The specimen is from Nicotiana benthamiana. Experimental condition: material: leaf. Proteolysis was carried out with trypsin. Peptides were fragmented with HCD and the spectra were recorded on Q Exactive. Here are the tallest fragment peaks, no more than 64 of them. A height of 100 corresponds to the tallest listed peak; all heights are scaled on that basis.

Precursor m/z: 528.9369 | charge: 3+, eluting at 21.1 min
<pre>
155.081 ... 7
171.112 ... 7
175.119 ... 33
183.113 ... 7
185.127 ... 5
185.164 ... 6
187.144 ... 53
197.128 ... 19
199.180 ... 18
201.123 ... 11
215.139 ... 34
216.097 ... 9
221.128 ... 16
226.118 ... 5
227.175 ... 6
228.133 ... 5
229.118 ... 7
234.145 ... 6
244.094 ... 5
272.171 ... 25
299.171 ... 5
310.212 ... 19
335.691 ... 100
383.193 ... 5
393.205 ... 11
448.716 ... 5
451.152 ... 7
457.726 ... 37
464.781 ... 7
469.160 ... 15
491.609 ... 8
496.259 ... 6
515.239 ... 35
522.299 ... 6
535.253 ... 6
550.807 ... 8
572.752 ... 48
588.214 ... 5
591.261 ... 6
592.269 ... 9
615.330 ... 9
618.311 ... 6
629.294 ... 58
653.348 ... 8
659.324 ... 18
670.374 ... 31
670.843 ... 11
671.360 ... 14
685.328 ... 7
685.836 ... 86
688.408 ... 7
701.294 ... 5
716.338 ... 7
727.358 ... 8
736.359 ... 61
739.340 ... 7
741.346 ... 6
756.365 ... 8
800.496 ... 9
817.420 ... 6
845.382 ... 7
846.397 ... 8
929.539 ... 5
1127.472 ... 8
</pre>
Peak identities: y1 at 175.119, y7 at 670.374, y7²⁺ at 335.691, y8²⁺ at 393.205, y9²⁺ at 457.726, y10²⁺ at 515.239, y11²⁺ at 572.752, y12²⁺ at 629.294, y13²⁺ at 685.836, y14²⁺ at 736.359, b2 at 215.139, b6 at 671.360, y9-H2O²⁺ at 448.716, y11-NH3 at 1127.472, y14-H2O²⁺ at 727.358, b2-H2O at 197.128, b3-H2O at 310.212, b6-H2O at 653.348, a2 at 187.144, int(GP) at 155.081, int(LI-CO) at 199.180, int(ID-CO) at 201.123, int(LI) at 227.175, int(ID) at 229.118
Top hit: ITLIDDEDGPGGARR
P(correct): 99%
Next best: none close
Modifications: none
Chemical formula: C65H109N21O25
Monoisotopic mass: 1583.7903 Da
Explained intensity: 69%
Backbone bonds with an ion: 9 of 14
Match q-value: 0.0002
Observed mass: 1583.789 Da